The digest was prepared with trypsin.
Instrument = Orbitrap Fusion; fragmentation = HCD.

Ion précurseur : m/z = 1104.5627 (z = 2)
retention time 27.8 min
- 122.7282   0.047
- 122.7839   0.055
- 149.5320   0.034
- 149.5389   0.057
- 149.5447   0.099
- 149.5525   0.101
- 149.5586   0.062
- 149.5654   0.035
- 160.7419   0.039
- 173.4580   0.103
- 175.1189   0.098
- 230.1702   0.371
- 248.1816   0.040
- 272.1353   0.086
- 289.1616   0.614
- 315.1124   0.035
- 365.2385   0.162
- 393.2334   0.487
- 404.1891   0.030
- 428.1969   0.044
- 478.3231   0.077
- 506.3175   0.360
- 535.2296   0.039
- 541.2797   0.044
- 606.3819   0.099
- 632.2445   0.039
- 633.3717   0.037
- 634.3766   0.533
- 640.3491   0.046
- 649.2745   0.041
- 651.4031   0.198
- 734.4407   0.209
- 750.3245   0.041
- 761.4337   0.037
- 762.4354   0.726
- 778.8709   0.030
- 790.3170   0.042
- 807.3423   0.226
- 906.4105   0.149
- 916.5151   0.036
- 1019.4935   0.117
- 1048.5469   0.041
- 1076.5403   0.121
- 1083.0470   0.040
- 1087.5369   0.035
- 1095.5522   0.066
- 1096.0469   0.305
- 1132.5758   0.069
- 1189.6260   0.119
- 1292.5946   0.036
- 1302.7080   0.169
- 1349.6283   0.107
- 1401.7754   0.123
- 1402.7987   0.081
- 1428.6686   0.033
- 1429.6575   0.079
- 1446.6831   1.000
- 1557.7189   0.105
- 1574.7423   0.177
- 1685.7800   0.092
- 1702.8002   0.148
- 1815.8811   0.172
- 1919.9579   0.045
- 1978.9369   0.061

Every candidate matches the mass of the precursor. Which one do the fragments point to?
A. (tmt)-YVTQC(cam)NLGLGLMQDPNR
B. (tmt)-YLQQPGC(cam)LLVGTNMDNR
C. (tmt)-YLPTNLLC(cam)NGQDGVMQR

The answer is (tmt)-YLQQPGC(cam)LLVGTNMDNR, option B.

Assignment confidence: confident
Assignments: 175.1189 -> y1; 230.1702 -> tag ion; 272.1353 -> y2-NH3; 289.1616 -> y2; 315.1124 -> internal PGC(cam); 365.2385 -> a1; 393.2334 -> b1; 404.1891 -> y3; 428.1969 -> internal PGC(cam)L; 478.3231 -> a2; 506.3175 -> b2; 535.2296 -> y4; 541.2797 -> internal PGC(cam)LL; 606.3819 -> a3; 632.2445 -> y5-NH3; 634.3766 -> b3; 640.3491 -> internal PGC(cam)LLV; 649.2745 -> y5; 734.4407 -> a4; 750.3245 -> y6; 762.4354 -> b4; 778.8709 -> y14-H2O(2+); 790.3170 -> y7-NH3; 807.3423 -> y7; 906.4105 -> y8; 916.5151 -> b6; 1019.4935 -> y9; 1048.5469 -> a7; 1076.5403 -> b7; 1095.5522 -> parent-H2O(2+); 1096.0469 -> parent-NH3(2+); 1132.5758 -> y10; 1189.6260 -> b8; 1302.7080 -> b9; 1349.6283 -> y12; 1401.7754 -> b10; 1428.6686 -> y13-H2O; 1429.6575 -> y13-NH3; 1446.6831 -> y13; 1557.7189 -> y14-NH3; 1574.7423 -> y14; 1685.7800 -> y15-NH3; 1702.8002 -> y15; 1815.8811 -> y16; 1919.9579 -> b15